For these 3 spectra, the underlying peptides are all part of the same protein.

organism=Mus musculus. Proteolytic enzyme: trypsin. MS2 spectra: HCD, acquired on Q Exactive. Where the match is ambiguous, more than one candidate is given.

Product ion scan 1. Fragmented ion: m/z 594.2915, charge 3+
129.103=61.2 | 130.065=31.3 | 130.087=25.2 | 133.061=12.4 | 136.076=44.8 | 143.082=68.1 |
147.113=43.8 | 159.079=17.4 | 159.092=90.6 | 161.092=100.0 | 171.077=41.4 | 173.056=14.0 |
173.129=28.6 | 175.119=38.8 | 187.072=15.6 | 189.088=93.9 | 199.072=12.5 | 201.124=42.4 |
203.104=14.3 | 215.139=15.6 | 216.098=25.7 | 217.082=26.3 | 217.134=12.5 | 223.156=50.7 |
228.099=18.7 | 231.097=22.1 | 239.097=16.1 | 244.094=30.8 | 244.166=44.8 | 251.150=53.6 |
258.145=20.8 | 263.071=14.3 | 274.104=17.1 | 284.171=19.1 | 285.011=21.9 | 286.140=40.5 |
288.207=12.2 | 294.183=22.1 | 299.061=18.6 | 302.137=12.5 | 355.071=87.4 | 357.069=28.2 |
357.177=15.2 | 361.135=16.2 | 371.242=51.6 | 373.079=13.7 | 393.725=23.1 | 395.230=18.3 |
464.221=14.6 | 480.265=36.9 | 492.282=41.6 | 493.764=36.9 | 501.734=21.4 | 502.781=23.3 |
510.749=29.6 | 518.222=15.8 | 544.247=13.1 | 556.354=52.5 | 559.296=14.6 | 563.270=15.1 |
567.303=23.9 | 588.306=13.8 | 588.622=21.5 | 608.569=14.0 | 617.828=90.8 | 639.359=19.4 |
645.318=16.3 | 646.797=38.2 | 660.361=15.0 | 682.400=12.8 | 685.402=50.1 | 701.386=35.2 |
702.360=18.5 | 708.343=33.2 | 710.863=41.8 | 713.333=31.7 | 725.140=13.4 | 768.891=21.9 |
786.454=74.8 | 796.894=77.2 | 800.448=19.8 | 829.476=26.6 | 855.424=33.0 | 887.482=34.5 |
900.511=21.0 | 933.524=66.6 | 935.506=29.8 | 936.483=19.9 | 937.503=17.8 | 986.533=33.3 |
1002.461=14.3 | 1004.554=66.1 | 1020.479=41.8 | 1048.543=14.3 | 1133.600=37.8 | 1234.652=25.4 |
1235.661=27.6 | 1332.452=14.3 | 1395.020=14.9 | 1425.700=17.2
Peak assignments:
159.09 Imm-W
161.09 a2
171.08 b2-18
175.12 y1
189.09 b2
228.10 b3-18
274.10 int. TGD
302.14 int. TEA
361.14 b4
371.24 y3
393.73 y7^2
502.78 y9^2
556.35 y5
567.30 y10^2
588.62 precursor-17^3
617.83 y11^2
685.40 y6
702.36 y12-17^2
710.86 y12^2
786.45 y7
796.89 y14^2
933.52 y8
1004.55 y9
1133.60 y10
1234.65 y11
1235.66 y11 M+1
Sequence: STGDWTEAFTEGKPVR
Est. probability: 99%

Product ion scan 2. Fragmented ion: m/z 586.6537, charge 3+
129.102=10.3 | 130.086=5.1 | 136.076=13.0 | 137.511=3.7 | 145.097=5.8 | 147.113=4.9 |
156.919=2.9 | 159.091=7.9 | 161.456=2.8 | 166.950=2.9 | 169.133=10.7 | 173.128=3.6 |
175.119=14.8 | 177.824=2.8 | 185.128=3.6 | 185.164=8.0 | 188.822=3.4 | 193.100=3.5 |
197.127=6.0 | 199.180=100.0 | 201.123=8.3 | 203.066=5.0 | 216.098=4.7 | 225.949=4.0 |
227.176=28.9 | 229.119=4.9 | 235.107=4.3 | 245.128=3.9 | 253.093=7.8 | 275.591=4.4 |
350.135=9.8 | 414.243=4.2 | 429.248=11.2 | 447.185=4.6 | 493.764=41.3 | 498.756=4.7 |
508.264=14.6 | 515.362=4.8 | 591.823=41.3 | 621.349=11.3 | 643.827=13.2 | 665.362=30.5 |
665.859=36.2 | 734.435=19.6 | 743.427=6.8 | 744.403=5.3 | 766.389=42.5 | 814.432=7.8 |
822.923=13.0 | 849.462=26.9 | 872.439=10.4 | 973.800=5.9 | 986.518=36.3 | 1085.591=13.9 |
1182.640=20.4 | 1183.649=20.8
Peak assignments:
159.09 Imm-W
169.13 int. PV-28
173.13 int. LS-28
175.12 y1
197.13 int. PV
199.18 a2
201.12 int. LS
203.07 int. SD
227.18 b2
229.12 int. DL
245.13 int. FP
253.09 int. HD
350.14 int. SDF
447.19 int. SDFP
493.76 y7^2
508.26 y3
591.82 y9^2
621.35 y4
665.36 y10^2
665.86 y10^2 M+1
734.44 y5
766.39 y12^2
822.92 y13^2
849.46 y6
986.52 y7
1085.59 y8
1182.64 y9
1183.65 y9 M+1
Sequence: LLSDFPVHDLIFWR
Est. probability: 99%

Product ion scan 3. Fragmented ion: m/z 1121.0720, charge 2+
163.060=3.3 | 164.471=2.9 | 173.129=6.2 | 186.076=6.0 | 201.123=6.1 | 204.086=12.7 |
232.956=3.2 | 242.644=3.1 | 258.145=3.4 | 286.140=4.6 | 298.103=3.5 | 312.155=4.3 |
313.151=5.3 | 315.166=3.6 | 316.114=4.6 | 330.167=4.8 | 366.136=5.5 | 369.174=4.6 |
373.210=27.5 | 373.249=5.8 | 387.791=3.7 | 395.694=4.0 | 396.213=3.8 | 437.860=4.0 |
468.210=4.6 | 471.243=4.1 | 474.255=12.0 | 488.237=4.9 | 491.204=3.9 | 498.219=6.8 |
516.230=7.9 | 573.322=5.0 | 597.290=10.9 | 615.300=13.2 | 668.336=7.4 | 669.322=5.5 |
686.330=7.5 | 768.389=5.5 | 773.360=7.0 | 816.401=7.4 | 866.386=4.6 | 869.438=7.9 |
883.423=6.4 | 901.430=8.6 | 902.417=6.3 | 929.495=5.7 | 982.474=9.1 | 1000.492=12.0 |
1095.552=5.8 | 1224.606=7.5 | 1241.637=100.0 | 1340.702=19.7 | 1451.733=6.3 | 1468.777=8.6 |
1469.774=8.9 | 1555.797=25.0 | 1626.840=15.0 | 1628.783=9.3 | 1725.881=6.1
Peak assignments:
173.13 a2
201.12 b2
258.15 y2-18
286.14 int. GEV
298.10 int. EGE-18
312.16 b3-18
313.15 int. PNT
315.17 int. SQV
316.11 int. EGE
330.17 b3
369.17 b4-18
373.21 y3
474.26 y4
488.24 a5
498.22 b5-18
516.23 b5
573.32 y5
597.29 b6-18
615.30 b6
668.34 b7-18
669.32 int. PNTLNE
686.33 b7
773.36 b8
816.40 y7
883.42 b9-18
901.43 b9
929.50 y8
982.47 b10-18
1000.49 b10
1224.61 y11-17
1241.64 y11
1340.70 y12
1451.73 y13-17
1468.78 y13
1469.77 y13 M+1
1555.80 y14
1626.84 y15
1725.88 y16
Sequence: SLEGEVASQVPNTLNEVTPEK
Est. probability: 99%

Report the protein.
Reticulon-3 (Rtn3, Q9ES97).

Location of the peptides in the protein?
STGDWTEAFTEGKPVR (387-402), SLEGEVASQVPNTLNEVTPEK (529-549), LLSDFPVHDLIFWR (770-783).

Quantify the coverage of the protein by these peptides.
They cover 5% of the protein, 51 of its 964 residues.